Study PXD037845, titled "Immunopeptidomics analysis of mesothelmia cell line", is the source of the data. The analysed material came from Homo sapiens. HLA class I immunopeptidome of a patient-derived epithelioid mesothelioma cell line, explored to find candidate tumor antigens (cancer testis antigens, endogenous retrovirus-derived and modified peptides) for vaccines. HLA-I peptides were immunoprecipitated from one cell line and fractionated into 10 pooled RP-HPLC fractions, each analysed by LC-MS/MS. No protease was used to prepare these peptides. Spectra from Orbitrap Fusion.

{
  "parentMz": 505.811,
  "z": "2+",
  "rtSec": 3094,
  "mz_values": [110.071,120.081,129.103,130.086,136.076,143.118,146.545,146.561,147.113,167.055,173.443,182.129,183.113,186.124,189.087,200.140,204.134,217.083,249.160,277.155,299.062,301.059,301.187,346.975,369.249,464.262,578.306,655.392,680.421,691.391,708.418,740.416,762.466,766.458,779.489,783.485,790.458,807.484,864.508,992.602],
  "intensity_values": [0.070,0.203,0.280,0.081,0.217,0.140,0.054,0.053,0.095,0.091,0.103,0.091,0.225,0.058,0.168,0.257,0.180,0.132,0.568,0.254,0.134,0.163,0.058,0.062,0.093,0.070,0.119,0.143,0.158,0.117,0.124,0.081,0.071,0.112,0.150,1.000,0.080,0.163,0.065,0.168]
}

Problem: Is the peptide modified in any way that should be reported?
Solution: No.

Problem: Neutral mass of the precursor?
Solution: Neutral mass: 1009.607 Da; formula: (m/z − 1.00728) × 2.

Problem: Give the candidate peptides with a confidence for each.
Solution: QVPRNLVGK (confident)

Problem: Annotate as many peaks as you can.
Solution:
mz,ion
783.49,y7
129.10,y1-H2O
200.14,a2
204.13,y2
807.48,b7
680.42,a6
779.49,a7
708.42,b6
578.31,b5-NH3
691.39,b6-NH3
766.46,y7-NH3
147.11,y1
130.09,y1-NH3
790.46,b7-NH3
464.26,b4-NH3
864.51,b8
186.12,y2-H2O

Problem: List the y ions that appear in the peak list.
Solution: y1, y2 and y7.

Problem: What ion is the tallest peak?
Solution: The peak at m/z 783.485 is assigned to y7, which represents the last 7 residues (PRNLVGK), charge 1+.